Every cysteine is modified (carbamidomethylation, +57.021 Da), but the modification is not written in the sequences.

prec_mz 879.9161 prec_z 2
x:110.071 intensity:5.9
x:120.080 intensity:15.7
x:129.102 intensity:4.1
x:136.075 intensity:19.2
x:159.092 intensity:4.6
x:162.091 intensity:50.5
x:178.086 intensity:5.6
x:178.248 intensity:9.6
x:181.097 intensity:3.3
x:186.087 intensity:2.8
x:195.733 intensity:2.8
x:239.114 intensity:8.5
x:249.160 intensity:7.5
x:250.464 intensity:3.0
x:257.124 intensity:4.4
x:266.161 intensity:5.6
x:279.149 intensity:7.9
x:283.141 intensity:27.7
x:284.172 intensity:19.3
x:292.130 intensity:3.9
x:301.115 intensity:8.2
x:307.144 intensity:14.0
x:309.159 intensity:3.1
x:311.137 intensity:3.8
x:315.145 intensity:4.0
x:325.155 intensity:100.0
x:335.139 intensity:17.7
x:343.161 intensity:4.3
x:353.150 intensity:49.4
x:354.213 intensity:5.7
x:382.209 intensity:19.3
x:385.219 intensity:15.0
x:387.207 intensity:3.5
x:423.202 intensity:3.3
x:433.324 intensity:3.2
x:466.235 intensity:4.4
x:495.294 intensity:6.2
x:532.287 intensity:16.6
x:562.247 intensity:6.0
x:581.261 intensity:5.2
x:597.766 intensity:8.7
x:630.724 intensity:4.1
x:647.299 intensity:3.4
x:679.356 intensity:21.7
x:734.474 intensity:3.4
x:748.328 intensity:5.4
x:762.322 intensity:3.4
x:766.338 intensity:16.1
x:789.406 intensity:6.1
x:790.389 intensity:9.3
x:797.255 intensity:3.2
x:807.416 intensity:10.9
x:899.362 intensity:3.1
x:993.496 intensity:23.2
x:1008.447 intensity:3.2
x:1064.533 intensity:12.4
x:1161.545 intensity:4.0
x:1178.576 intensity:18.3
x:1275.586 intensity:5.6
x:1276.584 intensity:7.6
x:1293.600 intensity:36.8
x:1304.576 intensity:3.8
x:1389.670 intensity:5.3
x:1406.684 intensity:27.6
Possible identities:
* (+42.01)-FYIDNAWQFFTHK, 0.85
* none of these, 0.15
Chemical formula: C87H111N19O21
Calculated mass: 1757.8202 Da
Explained intensity: 77%
Bond coverage: 10 of 12
Residues whose order the peaks leave open: F1-Y2, H12-K13
Peak identities: imm. H = 110.071, imm. F = 120.080, y1-H2O = 129.102, imm. Y = 136.075, imm. W = 159.092, a1 = 162.091, NA internal = 186.087, TH internal = 239.114, y2-H2O = 266.161, y2 = 284.172, DNA internal = 301.115, WQ internal = 315.145, a2 = 325.155, b2-H2O = 335.139, IDN internal = 343.161, b2 = 353.150, y3 = 385.219, QFF internal = 423.202, b3 = 466.235, y4 = 532.287, b4 = 581.261, y10++ = 647.299, y5 = 679.356, b6-H2O = 748.328, b6 = 766.338, y6-H2O = 789.406, y6-NH3 = 790.389, y6 = 807.416, y7 = 993.496, y8 = 1064.533, y9-NH3 = 1161.545, y9 = 1178.576, y10-H2O = 1275.586, y10-NH3 = 1276.584, y10 = 1293.600, y11-NH3 = 1389.670, y11 = 1406.684

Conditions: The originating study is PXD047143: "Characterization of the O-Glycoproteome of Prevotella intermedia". The sample under study is from Prevotella intermedia ATCC 25611 = DSM 20706. Recorded for this sample: strain: ATCC 25611. Proteins were cut into peptides with trypsin. The measurements were made on Orbitrap Fusion Lumos.